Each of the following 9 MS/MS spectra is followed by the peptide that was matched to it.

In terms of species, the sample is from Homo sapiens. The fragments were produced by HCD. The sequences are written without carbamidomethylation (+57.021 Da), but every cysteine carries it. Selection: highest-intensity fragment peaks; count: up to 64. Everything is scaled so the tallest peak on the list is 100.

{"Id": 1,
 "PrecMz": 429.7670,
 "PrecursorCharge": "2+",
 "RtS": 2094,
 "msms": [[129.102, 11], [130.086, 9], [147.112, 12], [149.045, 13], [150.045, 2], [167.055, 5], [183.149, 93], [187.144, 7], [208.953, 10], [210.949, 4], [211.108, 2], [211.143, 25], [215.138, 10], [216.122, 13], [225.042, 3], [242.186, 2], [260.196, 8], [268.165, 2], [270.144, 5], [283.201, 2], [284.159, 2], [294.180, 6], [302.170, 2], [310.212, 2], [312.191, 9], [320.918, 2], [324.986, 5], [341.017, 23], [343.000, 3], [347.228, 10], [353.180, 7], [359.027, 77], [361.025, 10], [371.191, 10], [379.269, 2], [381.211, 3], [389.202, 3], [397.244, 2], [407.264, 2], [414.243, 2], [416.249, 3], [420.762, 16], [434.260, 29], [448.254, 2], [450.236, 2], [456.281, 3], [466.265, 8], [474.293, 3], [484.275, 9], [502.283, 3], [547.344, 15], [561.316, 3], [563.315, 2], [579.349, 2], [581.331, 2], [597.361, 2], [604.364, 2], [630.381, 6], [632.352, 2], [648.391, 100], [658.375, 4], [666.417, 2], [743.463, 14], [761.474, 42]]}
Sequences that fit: {"PLTISSLK": "firm, 99%"}
Protein's organism: Homo sapiens
Fragment assignments: 129.102 [y1-H2O] | 130.086 [y1-NH3] | 147.112 [y1] | 183.149 [a2] | 187.144 [int. LT-CO] | 211.143 [b2] | 215.138 [int. LT] | 242.186 [y2-H2O] | 260.196 [y2] | 284.159 [int. TIS-H2O] | 294.180 [b3-H2O] | 302.170 [int. TIS] | 312.191 [b3] | 347.228 [y3] | 389.202 [int. TISS] | 407.264 [b4-H2O] | 416.249 [y4-H2O] | 420.762 [prec-H2O++] | 434.260 [y4] | 547.344 [y5] | 581.331 [b6-H2O] | 630.381 [y6-H2O] | 648.391 [y6] | 743.463 [y7-H2O] | 761.474 [y7]

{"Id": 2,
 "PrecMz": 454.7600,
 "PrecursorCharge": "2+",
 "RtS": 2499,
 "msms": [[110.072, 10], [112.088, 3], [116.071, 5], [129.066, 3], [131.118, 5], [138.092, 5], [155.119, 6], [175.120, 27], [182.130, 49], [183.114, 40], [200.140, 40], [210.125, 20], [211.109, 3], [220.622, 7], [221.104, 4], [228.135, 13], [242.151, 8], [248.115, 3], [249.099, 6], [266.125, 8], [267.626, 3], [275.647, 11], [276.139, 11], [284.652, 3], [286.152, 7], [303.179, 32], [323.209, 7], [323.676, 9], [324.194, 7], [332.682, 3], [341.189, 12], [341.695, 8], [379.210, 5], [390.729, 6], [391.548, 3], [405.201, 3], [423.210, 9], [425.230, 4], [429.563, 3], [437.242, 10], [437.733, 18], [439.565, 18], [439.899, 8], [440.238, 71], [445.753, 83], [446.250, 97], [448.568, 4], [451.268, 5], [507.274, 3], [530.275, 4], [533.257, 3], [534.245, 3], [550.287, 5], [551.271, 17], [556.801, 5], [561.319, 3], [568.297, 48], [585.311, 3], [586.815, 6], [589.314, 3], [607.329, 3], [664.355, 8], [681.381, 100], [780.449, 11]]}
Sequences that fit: {"QVLQHQR": "firm, 99%"}
Protein's organism: Homo sapiens
Fragment assignments: 110.072 [H immonium] | 112.088 [R-NH3 immonium] | 175.120 [y1] | 200.140 [a2] | 210.125 [b2-H2O] | 211.109 [b2-NH3] | 228.135 [b2] | 242.151 [int. LQ] | 266.125 [int. QH] | 276.139 [y4-NH3++] | 284.652 [y4++] | 286.152 [y2-NH3] | 303.179 [y2] | 323.209 [b3-H2O] | 324.194 [b3-NH3] | 332.682 [y5-NH3++] | 379.210 [int. LQH] | 390.729 [y6++] | 423.210 [y3-NH3] | 440.238 [y3] | 445.753 [prec-H2O++] | 446.250 [prec-NH3++] | 451.268 [b4-H2O] | 550.287 [y4-H2O] | 551.271 [y4-NH3] | 568.297 [y4] | 589.314 [b5-NH3] | 664.355 [y5-NH3] | 681.381 [y5] | 780.449 [y6]

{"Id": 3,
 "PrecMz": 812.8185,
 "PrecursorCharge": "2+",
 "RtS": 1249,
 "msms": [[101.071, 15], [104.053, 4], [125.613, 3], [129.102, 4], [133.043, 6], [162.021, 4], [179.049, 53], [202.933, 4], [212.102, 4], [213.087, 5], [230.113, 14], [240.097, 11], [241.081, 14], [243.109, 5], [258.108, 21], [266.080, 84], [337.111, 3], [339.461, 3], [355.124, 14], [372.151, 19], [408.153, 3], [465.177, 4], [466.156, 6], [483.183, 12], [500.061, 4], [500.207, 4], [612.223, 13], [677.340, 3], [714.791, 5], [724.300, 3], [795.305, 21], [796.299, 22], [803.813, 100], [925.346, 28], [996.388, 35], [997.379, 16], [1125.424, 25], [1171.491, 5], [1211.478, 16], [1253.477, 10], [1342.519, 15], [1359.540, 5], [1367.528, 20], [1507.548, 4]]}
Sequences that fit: {"QENQEAEREGGMSC": "firm, 99%"}
Protein's organism: Homo sapiens
Fragment assignments: 101.071 [a1] | 104.053 [M immonium] | 133.043 [C(cam) immonium] | 179.049 [y1] | 230.113 [a2] | 240.097 [b2-H2O] | 241.081 [b2-NH3] | 243.109 [int. NQ] | 258.108 [b2] | 266.080 [y2] | 355.124 [b3-NH3] | 372.151 [b3] | 483.183 [b4-NH3] | 500.207 [b4] | 612.223 [b5-NH3] | 714.791 [b13-H2O++] | 796.299 [y7] | 803.813 [prec-H2O++] | 925.346 [y8] | 996.388 [y9] | 1125.424 [y10] | 1171.491 [b10] | 1211.478 [b11-NH3] | 1253.477 [y11] | 1342.519 [b12-NH3] | 1359.540 [b12] | 1367.528 [y12]

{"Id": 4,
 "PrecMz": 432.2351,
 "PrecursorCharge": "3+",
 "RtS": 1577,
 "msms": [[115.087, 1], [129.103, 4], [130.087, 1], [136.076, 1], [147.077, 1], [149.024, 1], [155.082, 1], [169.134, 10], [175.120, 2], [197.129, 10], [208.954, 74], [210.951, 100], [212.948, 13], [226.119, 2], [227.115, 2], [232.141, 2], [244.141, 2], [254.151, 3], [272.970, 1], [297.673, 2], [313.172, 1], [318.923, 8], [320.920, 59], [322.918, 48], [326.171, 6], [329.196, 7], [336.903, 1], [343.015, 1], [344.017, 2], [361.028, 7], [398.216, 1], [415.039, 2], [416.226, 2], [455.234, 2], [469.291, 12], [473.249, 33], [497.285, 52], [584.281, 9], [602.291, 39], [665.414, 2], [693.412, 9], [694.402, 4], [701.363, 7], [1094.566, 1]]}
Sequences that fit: {"SRPGVPVEGSPGR": "firm, 99%"}
Protein's organism: Homo sapiens
Fragment assignments: 175.120 [y1] | 227.115 [b2-NH3] | 232.141 [y2] | 244.141 [b2] | 254.151 [int. PGV] | 297.673 [b6++] | 326.171 [int. PVE] | 329.196 [y3] | 398.216 [b4] | 416.226 [y4] | 455.234 [y5-H2O] | 469.291 [a5] | 473.249 [y5] | 497.285 [b5] | 584.281 [y6-H2O] | 602.291 [y6] | 665.414 [a7] | 693.412 [b7] | 701.363 [y7]

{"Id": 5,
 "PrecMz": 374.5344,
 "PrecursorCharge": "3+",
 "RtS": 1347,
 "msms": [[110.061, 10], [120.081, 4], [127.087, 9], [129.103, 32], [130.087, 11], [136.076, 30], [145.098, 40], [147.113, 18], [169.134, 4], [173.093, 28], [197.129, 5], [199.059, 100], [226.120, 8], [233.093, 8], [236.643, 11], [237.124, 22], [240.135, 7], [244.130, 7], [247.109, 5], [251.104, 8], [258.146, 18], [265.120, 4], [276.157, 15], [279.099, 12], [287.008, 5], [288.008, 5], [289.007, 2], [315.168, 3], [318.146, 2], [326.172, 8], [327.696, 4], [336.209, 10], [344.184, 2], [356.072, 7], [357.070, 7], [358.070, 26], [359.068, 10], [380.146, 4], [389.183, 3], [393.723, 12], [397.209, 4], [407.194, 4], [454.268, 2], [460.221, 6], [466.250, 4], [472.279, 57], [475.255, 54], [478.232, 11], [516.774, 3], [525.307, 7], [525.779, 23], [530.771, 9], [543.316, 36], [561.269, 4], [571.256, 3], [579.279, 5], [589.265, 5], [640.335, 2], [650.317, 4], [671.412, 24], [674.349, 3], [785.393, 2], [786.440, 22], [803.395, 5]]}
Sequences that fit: {"ATYDKAPVEK": "firm, 99%"}
Protein's organism: Homo sapiens
Fragment assignments: 129.103 [y1-H2O] | 130.087 [y1-NH3] | 136.076 [Y immonium] | 145.098 [a2] | 147.113 [y1] | 169.134 [int. PV-CO] | 173.093 [b2] | 197.129 [int. PV] | 236.643 [y4++] | 237.124 [int. TY-CO] | 244.130 [int. DK] | 247.109 [int. TY-H2O] | 251.104 [int. YD-CO] | 258.146 [y2-H2O] | 265.120 [int. TY] | 276.157 [y2] | 279.099 [int. YD] | 315.168 [int. DKA] | 318.146 [b3-H2O] | 326.172 [int. PVE] | 327.696 [y6-NH3++] | 336.209 [y6++] | 380.146 [int. TYD] | 393.723 [y7++] | 397.209 [int. APVE] | 407.194 [int. YDK] | 454.268 [y4-H2O] | 466.250 [y8-H2O++] | 472.279 [y4] | 475.255 [y8++] | 478.232 [int. YDKA] | 516.774 [y9-H2O++] | 525.307 [y5-H2O] | 525.779 [y9++] | 543.316 [y5] | 561.269 [b5-H2O] | 579.279 [b5] | 650.317 [b6] | 671.412 [y6] | 786.440 [y7]

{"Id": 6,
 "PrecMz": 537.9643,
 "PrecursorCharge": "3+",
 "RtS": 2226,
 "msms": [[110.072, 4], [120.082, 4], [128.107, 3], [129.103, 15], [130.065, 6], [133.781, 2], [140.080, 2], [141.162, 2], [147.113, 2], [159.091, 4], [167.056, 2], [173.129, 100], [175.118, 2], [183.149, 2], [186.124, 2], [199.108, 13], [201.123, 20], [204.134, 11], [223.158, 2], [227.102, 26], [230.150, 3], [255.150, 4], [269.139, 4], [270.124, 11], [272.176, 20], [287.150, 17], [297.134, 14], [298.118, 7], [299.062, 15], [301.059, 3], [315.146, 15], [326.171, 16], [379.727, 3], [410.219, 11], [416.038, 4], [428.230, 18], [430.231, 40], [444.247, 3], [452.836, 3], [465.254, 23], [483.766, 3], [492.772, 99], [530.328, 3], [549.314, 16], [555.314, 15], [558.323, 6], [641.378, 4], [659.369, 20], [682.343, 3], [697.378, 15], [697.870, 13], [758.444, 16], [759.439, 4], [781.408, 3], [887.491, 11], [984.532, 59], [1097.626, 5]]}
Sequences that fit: {"TVQWLPEVTKPEGK": "firm, 99%"}
Protein's organism: Homo sapiens
Fragment assignments: 129.103 [y1-H2O] | 147.113 [y1] | 159.091 [W immonium] | 173.129 [a2] | 186.124 [y2-H2O] | 199.108 [int. PE-CO] | 201.123 [b2] | 204.134 [y2] | 227.102 [int. PE] | 230.150 [int. TK] | 287.150 [int. QW-CO] | 315.146 [int. QW] | 326.171 [int. PEV] | 379.727 [y7++] | 428.230 [int. QWL] | 430.231 [y4] | 444.247 [y8++] | 483.766 [y9-H2O++] | 492.772 [y9++] | 549.314 [y10++] | 555.314 [int. PEVTK] | 558.323 [y5] | 659.369 [y6] | 697.378 [y12-H2O++] | 697.870 [y12-NH3++] | 758.444 [y7] | 887.491 [y8] | 984.532 [y9] | 1097.626 [y10]

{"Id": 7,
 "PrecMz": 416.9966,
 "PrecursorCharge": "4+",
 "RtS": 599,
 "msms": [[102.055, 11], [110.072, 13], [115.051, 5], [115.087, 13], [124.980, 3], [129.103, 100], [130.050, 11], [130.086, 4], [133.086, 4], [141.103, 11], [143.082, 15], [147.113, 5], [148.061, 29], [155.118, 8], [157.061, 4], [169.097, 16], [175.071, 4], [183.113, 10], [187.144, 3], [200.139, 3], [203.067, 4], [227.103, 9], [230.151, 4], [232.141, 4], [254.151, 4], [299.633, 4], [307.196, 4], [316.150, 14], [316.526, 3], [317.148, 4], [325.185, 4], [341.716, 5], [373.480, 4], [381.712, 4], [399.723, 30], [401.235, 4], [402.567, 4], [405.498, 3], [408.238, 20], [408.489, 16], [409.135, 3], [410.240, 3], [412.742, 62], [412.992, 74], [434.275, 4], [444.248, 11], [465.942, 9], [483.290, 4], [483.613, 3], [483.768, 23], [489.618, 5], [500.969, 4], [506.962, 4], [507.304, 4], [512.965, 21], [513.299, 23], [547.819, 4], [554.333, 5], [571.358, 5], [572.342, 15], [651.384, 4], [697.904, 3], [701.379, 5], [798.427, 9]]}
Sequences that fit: {"KAAATKKPAPEKKPAE": "firm, 99%"}
Protein's organism: Homo sapiens
Fragment assignments: 102.055 [E immonium] | 115.087 [int. AA-CO] | 130.050 [y1-H2O] | 141.103 [int. PA-CO] | 143.082 [int. AA] | 148.061 [y1] | 169.097 [int. PA] | 183.113 [b2-NH3] | 200.139 [b2] | 227.103 [int. PE] | 230.151 [int. TK] | 254.151 [b3-NH3] | 316.150 [y3] | 325.185 [b4-NH3] | 341.716 [b7-NH3++] | 399.723 [y7++] | 408.238 [y11+++] | 412.742 [prec-NH3++++] | 412.992 [prec-NH3++++ 13C] | 434.275 [b9++] | 444.248 [y4] | 483.290 [int. PEKK] | 483.768 [y9++] | 512.965 [y15+++] | 513.299 [y15+++ 13C] | 547.819 [y10++] | 554.333 [b6-NH3] | 571.358 [b6] | 572.342 [y5] | 651.384 [int. PAPEKK] | 697.904 [y13++] | 701.379 [y6] | 798.427 [y7]

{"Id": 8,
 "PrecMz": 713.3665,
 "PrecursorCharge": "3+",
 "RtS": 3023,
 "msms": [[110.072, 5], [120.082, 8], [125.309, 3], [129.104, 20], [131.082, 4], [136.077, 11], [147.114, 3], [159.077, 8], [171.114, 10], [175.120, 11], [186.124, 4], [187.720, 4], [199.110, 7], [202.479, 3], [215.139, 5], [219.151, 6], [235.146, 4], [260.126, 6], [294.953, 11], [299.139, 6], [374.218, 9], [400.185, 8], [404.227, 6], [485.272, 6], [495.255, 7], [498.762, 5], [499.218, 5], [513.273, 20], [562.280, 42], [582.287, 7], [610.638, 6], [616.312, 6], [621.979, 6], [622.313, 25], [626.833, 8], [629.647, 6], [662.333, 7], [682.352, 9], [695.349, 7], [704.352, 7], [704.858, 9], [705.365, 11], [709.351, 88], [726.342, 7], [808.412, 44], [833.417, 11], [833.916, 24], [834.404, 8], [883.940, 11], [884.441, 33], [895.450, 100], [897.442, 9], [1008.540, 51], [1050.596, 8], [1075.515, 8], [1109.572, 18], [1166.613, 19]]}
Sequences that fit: {"[Acetyl]-RKDDRTGTGTLSVFGMQAR": "firm, 99%"}
Protein's organism: Homo sapiens
Fragment assignments: 120.082 [F immonium] | 131.082 [int. TG-CO] | 159.077 [int. TG] | 175.120 [y1] | 215.139 [int. TL] | 260.126 [int. TGT] | 374.218 [y3] | 562.280 [y5] | 622.313 [b11++] | 695.349 [b5-H2O] | 704.352 [y14-H2O++] | 704.858 [y14-NH3++] | 705.365 [y14-NH3++ 13C] | 709.351 [y6] | 808.412 [y7] | 895.450 [y8] | 897.442 [y17-H2O++] | 1008.540 [y9] | 1109.572 [y10] | 1166.613 [y11]

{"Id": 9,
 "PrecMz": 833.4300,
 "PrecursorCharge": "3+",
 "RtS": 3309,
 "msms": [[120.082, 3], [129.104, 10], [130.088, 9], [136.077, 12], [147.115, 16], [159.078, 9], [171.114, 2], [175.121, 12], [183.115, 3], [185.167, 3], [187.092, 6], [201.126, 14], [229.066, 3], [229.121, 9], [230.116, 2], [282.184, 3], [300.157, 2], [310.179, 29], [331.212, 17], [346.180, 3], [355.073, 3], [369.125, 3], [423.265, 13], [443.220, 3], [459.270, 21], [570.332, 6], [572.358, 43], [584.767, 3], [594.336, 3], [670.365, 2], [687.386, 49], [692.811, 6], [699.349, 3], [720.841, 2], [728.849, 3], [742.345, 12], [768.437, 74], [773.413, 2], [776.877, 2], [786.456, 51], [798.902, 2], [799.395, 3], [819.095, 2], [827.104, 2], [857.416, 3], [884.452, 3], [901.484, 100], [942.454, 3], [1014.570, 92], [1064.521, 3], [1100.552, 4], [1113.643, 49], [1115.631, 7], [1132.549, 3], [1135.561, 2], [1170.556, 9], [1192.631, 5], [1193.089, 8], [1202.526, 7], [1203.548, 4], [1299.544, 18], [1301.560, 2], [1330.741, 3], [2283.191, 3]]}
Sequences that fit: {"[Carbamyl]-AVQAVQAMNRICVLDVDLQGVR": "good, 90%"}
Protein's organism: Homo sapiens
Fragment assignments: 171.114 [int. AV] | 175.121 [y1] | 201.126 [int. LD-CO] | 229.121 [int. LD] | 331.212 [y3] | 443.220 [int. LDVD] | 459.270 [y4] | 572.358 [y5] | 670.365 [y6-NH3] | 687.386 [y6] | 786.456 [y7] | 884.452 [y8-NH3] | 901.484 [y8] | 1014.570 [y9] | 1113.643 [y10]